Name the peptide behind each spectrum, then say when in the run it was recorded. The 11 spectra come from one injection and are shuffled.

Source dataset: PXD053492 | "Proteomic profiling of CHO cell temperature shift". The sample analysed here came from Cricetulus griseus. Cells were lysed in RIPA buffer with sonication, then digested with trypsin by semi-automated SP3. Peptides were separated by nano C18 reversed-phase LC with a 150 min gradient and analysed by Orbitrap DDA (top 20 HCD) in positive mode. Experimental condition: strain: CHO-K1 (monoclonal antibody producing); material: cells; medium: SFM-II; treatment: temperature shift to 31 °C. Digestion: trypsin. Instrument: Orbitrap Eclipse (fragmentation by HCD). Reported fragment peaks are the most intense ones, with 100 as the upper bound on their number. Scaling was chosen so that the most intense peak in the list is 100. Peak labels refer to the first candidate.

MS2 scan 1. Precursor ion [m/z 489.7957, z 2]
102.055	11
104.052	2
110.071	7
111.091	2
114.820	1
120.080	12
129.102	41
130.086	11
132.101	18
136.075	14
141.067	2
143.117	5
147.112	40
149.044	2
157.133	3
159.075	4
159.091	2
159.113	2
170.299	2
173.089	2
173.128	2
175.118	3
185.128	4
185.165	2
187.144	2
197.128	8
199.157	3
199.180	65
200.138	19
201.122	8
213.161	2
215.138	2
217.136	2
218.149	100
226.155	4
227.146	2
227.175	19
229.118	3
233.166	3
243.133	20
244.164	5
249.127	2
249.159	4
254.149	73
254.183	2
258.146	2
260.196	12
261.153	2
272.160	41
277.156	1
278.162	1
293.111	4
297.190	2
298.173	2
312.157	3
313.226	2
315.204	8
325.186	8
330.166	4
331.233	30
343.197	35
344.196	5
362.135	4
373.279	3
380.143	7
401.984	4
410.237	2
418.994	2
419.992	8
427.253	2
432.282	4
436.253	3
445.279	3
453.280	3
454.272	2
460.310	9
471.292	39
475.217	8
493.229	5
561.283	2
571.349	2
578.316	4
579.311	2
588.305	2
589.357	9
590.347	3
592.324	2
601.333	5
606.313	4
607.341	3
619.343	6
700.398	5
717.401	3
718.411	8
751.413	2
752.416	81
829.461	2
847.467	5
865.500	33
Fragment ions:
immonium E	102.055
y1-H2O	129.102
y1-NH3	130.086
immonium Y	136.075
y1	147.112
a2	199.180
b2	227.175
y2	260.196
internal ESL-H2O	312.157
internal ESL	330.166
internal YES-H2O	362.135
y3	373.279
internal YES	380.143
y4	460.310
internal LYES	493.229
y5-H2O	571.349
a5	578.316
b5-H2O	588.305
y5	589.357
b5	606.313
y6	752.416
y7	865.500
Candidate peptides: {"ILYESLLK": "99%"}
RT: 82.2 min

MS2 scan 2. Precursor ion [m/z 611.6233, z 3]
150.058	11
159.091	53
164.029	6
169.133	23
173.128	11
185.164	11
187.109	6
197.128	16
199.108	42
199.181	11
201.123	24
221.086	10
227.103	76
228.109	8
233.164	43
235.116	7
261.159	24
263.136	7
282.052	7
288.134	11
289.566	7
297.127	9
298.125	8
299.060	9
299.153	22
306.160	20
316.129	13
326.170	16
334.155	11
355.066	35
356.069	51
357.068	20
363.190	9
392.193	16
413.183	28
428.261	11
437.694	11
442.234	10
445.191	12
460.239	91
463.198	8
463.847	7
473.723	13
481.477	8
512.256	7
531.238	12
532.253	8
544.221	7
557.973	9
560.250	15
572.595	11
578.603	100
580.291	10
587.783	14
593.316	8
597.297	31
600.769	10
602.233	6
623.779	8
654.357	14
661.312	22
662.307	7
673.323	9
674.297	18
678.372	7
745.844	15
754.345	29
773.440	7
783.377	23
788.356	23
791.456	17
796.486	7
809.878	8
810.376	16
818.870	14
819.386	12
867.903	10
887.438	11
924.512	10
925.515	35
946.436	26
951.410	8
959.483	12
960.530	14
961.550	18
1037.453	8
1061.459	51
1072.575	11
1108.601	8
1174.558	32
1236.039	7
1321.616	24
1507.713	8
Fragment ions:
immonium W	159.091
a2	169.133
b2	197.128
y5^2	299.153
b3	326.170
y3	363.190
y6^2	392.193
internal PEW	413.183
y4-H2O	442.234
y4	460.239
internal EWF	463.198
y7^2	473.723
b4	512.256
y8^2	531.238
internal PEWF	560.250
y13^3	578.603
y9^2	587.783
y5	597.297
internal DYWH	602.233
y10^2	661.312
y11-NH3^2	745.844
y11^2	754.345
y6	783.377
internal PEWFLD	788.356
y12-H2O^2	809.878
y12-H2O^2 isotope	810.376
y12^2	818.870
b7	887.438
y7	946.436
y8	1061.459
y9	1174.558
y10	1321.616
y11	1507.713
Candidate peptides: {"VPEWFLDYWHPSEK": "99%"}
RT: 106.4 min

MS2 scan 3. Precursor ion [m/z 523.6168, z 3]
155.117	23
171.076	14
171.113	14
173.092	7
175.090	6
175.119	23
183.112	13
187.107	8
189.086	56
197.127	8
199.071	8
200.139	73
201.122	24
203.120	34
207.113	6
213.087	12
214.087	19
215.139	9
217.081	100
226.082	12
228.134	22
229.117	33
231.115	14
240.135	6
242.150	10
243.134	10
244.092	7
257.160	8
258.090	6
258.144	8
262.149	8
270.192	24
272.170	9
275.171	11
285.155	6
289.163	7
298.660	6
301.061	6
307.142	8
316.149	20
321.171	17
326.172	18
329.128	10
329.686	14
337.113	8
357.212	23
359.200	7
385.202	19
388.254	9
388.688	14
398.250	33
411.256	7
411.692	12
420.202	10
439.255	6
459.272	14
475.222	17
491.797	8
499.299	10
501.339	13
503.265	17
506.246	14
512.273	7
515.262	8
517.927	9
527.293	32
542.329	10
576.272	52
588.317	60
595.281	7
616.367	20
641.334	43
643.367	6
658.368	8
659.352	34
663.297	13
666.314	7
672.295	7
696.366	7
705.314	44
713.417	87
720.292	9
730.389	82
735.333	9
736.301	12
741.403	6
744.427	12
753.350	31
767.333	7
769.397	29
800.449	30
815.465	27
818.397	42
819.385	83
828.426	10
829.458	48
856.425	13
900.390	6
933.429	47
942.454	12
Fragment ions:
y2-H2O	257.160
y2-NH3	258.144
b2	270.192
y2	275.171
b5^2	321.171
internal PDL	326.172
y6^2	357.212
b6^2	385.202
y3	388.254
b3	398.250
b7-NH3^2	420.202
internal PDLL	439.255
a4	499.299
y4	501.339
b4	527.293
y5	616.367
b5	641.334
y6	713.417
a6	741.403
b6	769.397
y7	800.449
a7	828.426
b7	856.425
Candidate peptides: {"RLQENQSPDLLQK": "99%"}
RT: 43.5 min

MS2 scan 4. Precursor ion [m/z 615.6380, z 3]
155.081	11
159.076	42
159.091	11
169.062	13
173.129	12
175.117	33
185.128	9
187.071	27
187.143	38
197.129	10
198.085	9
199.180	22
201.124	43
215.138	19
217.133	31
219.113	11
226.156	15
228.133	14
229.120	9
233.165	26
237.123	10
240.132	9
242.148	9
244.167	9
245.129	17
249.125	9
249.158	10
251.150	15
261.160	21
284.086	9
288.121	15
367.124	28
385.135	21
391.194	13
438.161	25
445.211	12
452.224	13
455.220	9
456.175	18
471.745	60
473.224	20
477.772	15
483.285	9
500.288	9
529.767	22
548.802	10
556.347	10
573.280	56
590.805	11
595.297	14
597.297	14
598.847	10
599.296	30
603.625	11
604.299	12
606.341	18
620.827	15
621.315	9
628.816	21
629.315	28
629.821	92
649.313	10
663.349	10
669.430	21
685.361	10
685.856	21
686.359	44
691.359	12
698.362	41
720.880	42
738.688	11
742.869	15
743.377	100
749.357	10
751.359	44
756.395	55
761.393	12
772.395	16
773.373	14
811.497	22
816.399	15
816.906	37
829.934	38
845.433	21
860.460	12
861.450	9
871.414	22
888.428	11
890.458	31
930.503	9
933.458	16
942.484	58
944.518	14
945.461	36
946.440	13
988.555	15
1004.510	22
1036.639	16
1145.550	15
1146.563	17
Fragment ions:
a2	159.076
b2-H2O	169.062
y1	175.117
b2	187.071
b3-H2O	284.086
internal DTA	288.121
b4-H2O	385.135
b5-H2O	456.175
y9^2	473.224
y10^2	529.767
y11^2	573.280
y12-H2O^2	620.827
y12-NH3^2	621.315
y12^2	629.821
y13^2	686.359
y7	751.359
y15^2	772.395
y16^2	829.934
y8	888.428
y11	1145.550
y11 isotope	1146.563
Candidate peptides: {"EGDTAILSLGHGSMMAVR": "99%"}
RT: 83.2 min

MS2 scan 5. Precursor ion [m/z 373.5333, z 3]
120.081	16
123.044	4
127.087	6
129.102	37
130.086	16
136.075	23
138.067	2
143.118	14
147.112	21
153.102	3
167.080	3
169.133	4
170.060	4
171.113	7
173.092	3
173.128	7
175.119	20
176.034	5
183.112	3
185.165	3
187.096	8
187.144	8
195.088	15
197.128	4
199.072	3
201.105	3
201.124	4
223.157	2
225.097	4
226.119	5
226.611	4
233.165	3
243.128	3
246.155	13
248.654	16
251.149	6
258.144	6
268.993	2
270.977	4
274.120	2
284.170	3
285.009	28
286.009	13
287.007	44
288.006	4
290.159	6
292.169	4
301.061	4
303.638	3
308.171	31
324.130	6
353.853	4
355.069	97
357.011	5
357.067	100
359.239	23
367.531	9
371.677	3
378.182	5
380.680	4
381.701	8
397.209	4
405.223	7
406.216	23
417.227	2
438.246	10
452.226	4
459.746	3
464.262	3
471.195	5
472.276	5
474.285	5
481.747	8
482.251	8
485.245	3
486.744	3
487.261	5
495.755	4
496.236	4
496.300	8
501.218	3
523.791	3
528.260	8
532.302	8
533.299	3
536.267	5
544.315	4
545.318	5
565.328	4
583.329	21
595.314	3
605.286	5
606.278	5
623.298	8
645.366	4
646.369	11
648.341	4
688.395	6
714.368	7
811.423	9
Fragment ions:
y1	175.119
b2	195.088
y2	246.155
y4^2	248.654
b3-H2O	290.159
y5^2	292.169
b3	308.171
y3	359.239
prec-H2O^3	367.531
b7-H2O^2	371.677
b7^2	380.680
y7-H2O^2	397.209
b4	405.223
y7^2	406.216
y4	496.300
b5	536.267
y5-H2O	565.328
y5	583.329
b6-H2O	605.286
b6	623.298
y6	714.368
y7	811.423
Candidate peptides: {"HGIPMSHIAR": "99%"}
RT: 28.7 min

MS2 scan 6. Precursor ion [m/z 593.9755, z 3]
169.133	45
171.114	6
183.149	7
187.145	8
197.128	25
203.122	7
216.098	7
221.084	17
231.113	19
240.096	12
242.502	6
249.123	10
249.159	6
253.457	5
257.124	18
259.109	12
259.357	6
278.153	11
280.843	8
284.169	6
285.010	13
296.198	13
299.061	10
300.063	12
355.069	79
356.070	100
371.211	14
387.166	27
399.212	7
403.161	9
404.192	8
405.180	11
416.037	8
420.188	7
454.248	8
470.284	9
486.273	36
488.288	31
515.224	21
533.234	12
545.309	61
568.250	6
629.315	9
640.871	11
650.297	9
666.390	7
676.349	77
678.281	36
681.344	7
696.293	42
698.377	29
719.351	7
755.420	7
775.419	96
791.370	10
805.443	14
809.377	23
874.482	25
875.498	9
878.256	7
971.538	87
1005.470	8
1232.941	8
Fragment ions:
internal PV-CO	169.133
internal PV	197.128
internal VM-CO	203.122
internal VM	231.113
a2	249.123
internal QQ	257.124
b2-H2O	259.109
y2	278.153
internal PVV	296.198
b3-H2O	387.166
internal FQQ	404.192
b3	405.180
internal QQY	420.188
y9^2	486.273
y4	488.288
b4-H2O	515.224
b4	533.234
y5	545.309
y6	676.349
b5-H2O	678.281
b5	696.293
y7	775.419
b6-H2O	791.370
b6	809.377
y8	874.482
y9	971.538
Candidate peptides: {"EFQQYLPVVMGPLMK": "99%"}
RT: 121.9 min

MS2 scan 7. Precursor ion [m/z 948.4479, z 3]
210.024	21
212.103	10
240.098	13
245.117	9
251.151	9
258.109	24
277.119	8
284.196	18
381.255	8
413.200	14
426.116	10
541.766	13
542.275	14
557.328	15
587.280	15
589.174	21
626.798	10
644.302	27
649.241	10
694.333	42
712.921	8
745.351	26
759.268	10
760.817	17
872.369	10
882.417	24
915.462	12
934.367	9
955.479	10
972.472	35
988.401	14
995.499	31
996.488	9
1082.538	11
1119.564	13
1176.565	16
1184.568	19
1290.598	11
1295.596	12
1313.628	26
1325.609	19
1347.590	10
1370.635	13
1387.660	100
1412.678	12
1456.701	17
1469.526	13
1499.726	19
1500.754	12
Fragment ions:
internal PN	212.103
internal GLL	284.196
b4	413.200
y5	587.280
y6	644.302
y14^2	694.333
y7	745.351
b9	882.417
y9	915.462
y10	972.472
b10	995.499
b11	1082.538
y11	1119.564
y12	1176.565
y13	1290.598
b13-H2O	1325.609
y14-NH3	1370.635
y14	1387.660
b14	1456.701
y15	1500.754
Candidate peptides: {"SPLDPDSGLLSC(+57.02)TLPNGFGGLTGPEGER": "99%"}
RT: 123.0 min

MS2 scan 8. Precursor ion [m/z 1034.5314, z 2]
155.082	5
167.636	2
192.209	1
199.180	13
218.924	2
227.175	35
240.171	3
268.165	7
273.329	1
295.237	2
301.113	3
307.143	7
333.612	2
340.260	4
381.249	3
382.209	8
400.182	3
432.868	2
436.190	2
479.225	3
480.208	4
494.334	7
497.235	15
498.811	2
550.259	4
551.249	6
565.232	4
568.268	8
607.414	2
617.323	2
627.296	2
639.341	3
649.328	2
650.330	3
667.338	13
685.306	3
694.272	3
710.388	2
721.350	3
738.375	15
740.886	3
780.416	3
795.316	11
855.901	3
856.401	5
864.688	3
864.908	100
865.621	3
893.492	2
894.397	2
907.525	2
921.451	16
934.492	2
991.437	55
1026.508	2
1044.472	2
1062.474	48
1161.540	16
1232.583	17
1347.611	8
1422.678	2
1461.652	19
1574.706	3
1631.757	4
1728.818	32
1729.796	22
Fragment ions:
internal PG	155.082
a2	199.180
b2	227.175
internal IPG	268.165
internal NDA	301.113
y2	307.143
b3	340.260
internal LIPG	381.249
internal PGIN	382.209
internal GIND	400.182
y3	436.190
b5	494.334
internal PGIND	497.235
y4	565.232
b6	607.414
internal PVTEEE	685.306
y5	694.272
y6	795.316
y16-H2O^2	855.901
y16-NH3^2	856.401
y16^2	864.908
y7	894.397
b9	907.525
y17^2	921.451
y8	991.437
y9-H2O	1044.472
y9	1062.474
y10	1161.540
y11	1232.583
y12	1347.611
y13	1461.652
y15	1631.757
y16	1728.818
Candidate peptides: {"ILIPGINDAVAPVTEEEC(+57.02)K": "99%"}
RT: 103.5 min

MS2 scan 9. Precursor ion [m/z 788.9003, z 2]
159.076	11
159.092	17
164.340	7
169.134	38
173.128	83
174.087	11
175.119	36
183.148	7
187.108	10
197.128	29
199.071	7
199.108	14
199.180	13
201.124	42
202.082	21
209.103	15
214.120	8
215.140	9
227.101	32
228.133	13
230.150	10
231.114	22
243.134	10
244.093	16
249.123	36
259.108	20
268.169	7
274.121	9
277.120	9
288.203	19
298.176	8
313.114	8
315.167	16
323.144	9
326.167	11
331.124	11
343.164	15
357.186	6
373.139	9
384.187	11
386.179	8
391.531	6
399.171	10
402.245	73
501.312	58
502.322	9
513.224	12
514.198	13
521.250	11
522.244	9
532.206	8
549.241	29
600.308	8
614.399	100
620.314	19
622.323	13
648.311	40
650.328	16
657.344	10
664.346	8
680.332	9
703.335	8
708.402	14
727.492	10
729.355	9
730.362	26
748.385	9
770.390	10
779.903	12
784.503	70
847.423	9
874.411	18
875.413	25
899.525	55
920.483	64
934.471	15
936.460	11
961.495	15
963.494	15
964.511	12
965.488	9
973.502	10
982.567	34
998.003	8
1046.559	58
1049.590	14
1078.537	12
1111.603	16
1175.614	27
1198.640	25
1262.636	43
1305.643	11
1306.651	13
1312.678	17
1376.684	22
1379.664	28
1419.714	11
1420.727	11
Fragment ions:
a2	173.128
y1	175.119
b2	201.124
y2	288.203
internal NSE-H2O	313.114
b3	315.167
internal NSE	331.124
b4-H2O	384.187
y3	402.245
y4	501.312
b5-H2O	513.224
y5	614.399
y12-NH3^2	680.332
y6	727.492
prec-H2O^2	779.903
y7	784.503
y8	899.525
y9-CH4SO	982.567
y9	1046.559
y10-CH4SO	1111.603
y10	1175.614
y11-CH4SO	1198.640
y11	1262.636
y12-CH4SO	1312.678
y12	1376.684
Candidate peptides: {"SLNSEM(+15.99)DGILVNLR": "99%"}
RT: 107.2 min

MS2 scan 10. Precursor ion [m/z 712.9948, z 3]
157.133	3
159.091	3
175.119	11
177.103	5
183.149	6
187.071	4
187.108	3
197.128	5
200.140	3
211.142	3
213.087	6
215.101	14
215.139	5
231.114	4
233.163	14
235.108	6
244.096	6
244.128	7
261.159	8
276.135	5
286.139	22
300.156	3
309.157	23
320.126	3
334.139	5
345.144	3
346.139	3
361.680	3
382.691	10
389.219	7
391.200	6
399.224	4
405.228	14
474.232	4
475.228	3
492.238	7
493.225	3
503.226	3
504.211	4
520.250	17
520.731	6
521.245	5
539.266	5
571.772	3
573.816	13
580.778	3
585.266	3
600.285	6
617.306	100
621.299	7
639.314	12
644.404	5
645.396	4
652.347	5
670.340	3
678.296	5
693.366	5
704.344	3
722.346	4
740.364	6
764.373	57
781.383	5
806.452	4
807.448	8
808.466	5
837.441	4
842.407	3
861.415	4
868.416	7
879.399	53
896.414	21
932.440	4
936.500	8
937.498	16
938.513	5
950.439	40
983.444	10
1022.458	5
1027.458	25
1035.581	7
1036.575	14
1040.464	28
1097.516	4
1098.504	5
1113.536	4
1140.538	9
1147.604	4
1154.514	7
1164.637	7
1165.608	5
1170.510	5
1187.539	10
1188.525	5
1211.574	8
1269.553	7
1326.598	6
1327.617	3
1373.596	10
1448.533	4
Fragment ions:
y1	175.119
internal AD	187.071
internal PD	213.087
internal MV	231.114
b2	244.128
internal GFA	276.135
y5-H2O^2	300.156
y5^2	309.157
internal FAD	334.139
internal DMV	346.139
b6-H2O^2	361.680
y6^2	382.691
b3	391.200
y3	405.228
b4-H2O	474.232
b4	492.238
y4-NH3	503.226
y4	520.250
b9^2	520.731
b10-H2O^2	585.266
y5-NH3	600.285
y5	617.306
b5-H2O	621.299
b5	639.314
b12-H2O^2	678.296
b6-H2O	722.346
b6	740.364
y6	764.373
b7	868.416
y7	879.399
y8-H2O	932.440
y8	950.439
b8	983.444
b9-H2O	1022.458
b9	1040.464
y9	1097.516
y10	1154.514
b10-NH3	1170.510
b10	1187.539
y11	1269.553
b12	1373.596
Candidate peptides: {"KDFTFTQDGFADFPDMVR": "99%"}
RT: 107.2 min

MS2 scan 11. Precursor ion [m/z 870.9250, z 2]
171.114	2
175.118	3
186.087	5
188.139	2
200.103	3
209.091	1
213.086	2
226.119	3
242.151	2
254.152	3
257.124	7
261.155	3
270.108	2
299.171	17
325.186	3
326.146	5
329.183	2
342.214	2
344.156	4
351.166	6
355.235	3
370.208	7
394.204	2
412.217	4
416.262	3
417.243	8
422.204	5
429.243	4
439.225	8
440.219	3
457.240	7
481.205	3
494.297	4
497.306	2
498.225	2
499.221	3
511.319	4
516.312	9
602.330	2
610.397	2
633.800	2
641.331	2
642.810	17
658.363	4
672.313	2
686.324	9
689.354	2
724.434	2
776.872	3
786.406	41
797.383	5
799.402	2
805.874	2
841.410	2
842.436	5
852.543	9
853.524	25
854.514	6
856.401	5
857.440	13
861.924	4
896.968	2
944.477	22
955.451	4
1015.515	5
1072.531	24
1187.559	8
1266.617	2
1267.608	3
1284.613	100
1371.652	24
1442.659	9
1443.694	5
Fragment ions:
b2	171.114
y1	175.118
internal GQ	186.087
internal QA	200.103
internal PD	213.086
internal QL	242.151
internal GQA	257.124
internal PDG	270.108
b3	299.171
a4	342.214
internal GQAS	344.156
b4	370.208
y3	416.262
a5	429.243
b5-H2O	439.225
b5-NH3	440.219
b5	457.240
y5	602.330
y13-H2O^2	633.800
y13^2	642.810
y14^2	686.324
y6	689.354
y16-H2O^2	776.872
y7	786.406
b9	797.383
y17-NH3^2	805.874
y8	857.440
prec-H2O^2	861.924
y9	944.477
b11	955.451
y10	1015.515
y11	1072.531
y12	1187.559
y13-H2O	1266.617
y13-NH3	1267.608
y13	1284.613
y14	1371.652
y15	1442.659
Candidate peptides: {"IGQASPDGASAPSGEQLR": "99%"}
RT: 48.4 min